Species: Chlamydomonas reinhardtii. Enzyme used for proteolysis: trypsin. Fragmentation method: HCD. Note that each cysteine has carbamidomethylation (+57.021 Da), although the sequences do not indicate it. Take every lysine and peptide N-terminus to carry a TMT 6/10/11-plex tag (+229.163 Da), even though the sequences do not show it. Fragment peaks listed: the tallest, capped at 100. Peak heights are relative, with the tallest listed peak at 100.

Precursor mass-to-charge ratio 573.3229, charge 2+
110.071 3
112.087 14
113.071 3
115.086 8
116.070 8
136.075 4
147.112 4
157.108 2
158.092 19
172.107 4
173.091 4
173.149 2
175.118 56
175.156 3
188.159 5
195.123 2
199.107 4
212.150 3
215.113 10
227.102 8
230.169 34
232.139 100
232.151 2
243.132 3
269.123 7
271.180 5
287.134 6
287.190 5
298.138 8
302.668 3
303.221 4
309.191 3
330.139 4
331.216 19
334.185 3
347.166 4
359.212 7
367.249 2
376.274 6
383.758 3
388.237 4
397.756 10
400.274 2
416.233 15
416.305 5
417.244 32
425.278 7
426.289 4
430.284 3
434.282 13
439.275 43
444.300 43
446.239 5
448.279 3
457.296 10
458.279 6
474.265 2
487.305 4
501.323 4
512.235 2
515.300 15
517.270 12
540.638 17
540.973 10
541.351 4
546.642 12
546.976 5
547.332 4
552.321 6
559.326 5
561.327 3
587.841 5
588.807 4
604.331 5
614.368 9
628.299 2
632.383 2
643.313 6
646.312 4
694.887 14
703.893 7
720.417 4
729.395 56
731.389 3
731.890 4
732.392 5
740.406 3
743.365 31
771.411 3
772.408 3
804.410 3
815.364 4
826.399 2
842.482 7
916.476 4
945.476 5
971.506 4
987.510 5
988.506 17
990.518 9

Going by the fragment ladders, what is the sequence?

Precursor m/z = 573.3229, charge = 2+, neutral mass = 1144.631 Da.

Beginning at a proton (1.007), read the b ions from the N-terminus:
b1 287.190: +286.183 = G with the terminal +229.16
b2 416.233: +129.043 = E
b3 515.300: +99.067 = V
b4 614.368: +99.068 = V
b5 729.395: +115.027 = D
b6 842.482: +113.087 = L/I
The gap from the last b ion to the whole peptide (MH+, less water) is 285.15, which corresponds to maybe E + R, or V + W; order not shown

Result: GEVVDL[gap 285.15], incomplete where a mass is shown. Read L as L or I.

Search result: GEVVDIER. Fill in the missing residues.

- ER: calculated 285.144, observed 285.15
Whole peptide: calculated 1144.629 Da, measured 1144.631.

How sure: 0.98
Annotation: 112.087 is Imm-R-NH3 | 157.108 is y1-H2O | 158.092 is y1-NH3 | 175.118 is y1 | 230.169 is tag ion | 287.134 is y2-NH3 | 287.190 is b1 | 388.237 is a2 | 416.233 is b2 | 417.244 is y3 | 487.305 is a3 | 515.300 is b3 | 614.368 is b4 | 729.395 is b5 | 842.482 is b6